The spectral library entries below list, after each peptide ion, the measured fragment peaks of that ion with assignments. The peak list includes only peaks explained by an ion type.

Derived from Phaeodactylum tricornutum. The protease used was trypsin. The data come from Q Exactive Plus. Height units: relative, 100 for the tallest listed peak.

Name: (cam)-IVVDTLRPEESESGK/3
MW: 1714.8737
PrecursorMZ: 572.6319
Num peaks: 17
129.102 33 y1-18
130.086 10 y1-17
143.118 100 a1
147.112 15 y1
171.112 29 b1
187.143 6 int(TL-28)
197.129 8 int(TL-18)
204.134 13 y2
215.138 10 int(TL)
242.186 30 a2
270.181 6 b2
291.166 14 y3
616.809 12 y11^2+
674.319 10 y12^2+
723.856 33 y13^2+
773.388 15 y14^2+
862.371 6 y8
ID confidence: 0.85